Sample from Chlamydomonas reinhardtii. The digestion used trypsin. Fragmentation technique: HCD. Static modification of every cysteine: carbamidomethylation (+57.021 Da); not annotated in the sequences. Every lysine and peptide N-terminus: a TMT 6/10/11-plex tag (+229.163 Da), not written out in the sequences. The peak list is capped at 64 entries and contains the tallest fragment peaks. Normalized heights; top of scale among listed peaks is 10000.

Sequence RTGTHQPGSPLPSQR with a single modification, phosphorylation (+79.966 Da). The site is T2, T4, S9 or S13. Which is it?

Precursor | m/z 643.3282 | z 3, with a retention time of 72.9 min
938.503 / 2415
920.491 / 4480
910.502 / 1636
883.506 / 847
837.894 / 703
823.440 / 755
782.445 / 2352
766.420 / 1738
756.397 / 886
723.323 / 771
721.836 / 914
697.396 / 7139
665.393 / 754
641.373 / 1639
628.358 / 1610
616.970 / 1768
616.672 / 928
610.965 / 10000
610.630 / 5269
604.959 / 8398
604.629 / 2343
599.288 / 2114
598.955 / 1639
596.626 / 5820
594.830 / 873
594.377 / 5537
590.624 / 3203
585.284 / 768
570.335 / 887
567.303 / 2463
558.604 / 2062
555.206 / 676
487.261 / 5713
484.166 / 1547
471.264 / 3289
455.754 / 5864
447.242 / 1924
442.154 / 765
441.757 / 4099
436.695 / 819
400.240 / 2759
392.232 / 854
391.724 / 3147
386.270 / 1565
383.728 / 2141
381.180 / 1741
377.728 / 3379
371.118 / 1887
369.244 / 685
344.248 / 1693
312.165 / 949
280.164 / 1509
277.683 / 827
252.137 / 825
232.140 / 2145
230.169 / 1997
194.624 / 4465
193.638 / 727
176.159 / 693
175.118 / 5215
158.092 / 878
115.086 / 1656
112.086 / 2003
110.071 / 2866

The site that agrees with y4 at 487.261 and y6 at 697.396 is S9 and not S13. Looking at b5^2+ at 391.724, b6^2+ at 455.754 and b5 at 782.445, the match is with S9, not with T4. Putting the modification on S9 matches b5^2+ at 391.724, b6^2+ at 455.754 and b5 at 782.445; putting it on T2 does not. The modification sits at S9, so the peptide is RTGTHQPGS(+79.97)PLPSQR.

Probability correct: 99%
Peak annotations: y6 (697.396), b6^2+ (455.754), y4 (487.261), y1 (175.118), y9-H3PO4 (920.491), b5^2+ (391.724), H immonium (110.071), b9-H3PO4^2+ (567.303), b5 (782.445), R-NH3 immonium (112.086), whole tag (230.169), b6-NH3^2+ (447.242), y7-H3PO4 (766.420), b6 (910.502), b4-NH3 (628.358), b1 (386.270), y1-NH3 (158.092), y8-H3PO4 (823.440), b1^2+ (193.638)